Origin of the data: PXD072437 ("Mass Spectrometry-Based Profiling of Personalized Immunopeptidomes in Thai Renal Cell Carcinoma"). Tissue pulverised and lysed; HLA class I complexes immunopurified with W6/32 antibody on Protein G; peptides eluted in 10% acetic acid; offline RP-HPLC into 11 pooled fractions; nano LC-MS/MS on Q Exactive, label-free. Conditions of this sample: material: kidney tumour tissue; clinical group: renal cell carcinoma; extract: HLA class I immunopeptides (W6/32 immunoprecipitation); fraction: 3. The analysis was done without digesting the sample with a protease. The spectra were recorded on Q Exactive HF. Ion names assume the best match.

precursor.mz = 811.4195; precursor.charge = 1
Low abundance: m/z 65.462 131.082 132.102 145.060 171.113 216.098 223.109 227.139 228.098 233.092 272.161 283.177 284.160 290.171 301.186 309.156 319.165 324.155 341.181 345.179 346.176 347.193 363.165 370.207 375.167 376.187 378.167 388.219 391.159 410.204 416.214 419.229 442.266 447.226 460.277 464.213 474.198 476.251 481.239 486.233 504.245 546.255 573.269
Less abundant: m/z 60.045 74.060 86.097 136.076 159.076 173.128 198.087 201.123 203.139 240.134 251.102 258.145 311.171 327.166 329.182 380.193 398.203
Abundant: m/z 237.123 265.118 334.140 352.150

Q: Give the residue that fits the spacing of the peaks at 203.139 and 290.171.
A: Subtraction gives 87.032, which matches the residue mass of serine (S) (87.032).

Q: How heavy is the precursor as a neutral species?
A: 810.412 Da, obtained as 1 × (m/z − 1.00728).

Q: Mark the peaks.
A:
a2+: 237.123
b2+: 265.118
b3+: 352.150
Imm-Y: 136.076
Imm-L/I: 86.097
internal-SL: 201.123
internal-SLG: 258.145
internal-GSA-H2O: 198.087
y4-H2O+: 329.182
y2+: 203.139
internal-SL-CO: 173.128
internal-SA: 159.076
a1+: 74.060
internal-SLG-H2O: 240.134
Imm-S: 60.045
internal-YS: 251.102
internal-GSA: 216.098
internal-GS: 145.060
internal-SLGS: 345.179
internal-LG: 171.113
b4-H2O+: 447.226
y1+: 132.102
internal-YS-H2O: 233.092
internal-YS-CO: 223.109
a3+: 324.155
y3+: 290.171
y4+: 347.193
y3-H2O+: 272.161
b5-H2O+: 504.245
y5-H2O+: 442.266
internal-SA-CO: 131.082
y5+: 460.277

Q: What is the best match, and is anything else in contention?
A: TYSLGSAL
Posterior probability: 0.95
Runners-up: YTSLGASI (confidence 0.05)

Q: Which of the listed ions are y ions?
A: y1, y2, y3, y4 and y5.

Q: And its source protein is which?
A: Vimentin (VIM, P08670), residues 37 to 44.

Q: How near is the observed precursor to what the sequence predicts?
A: Computed m/z 811.4196, giving -0.1 ppm error.

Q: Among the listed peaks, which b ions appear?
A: b2 and b3.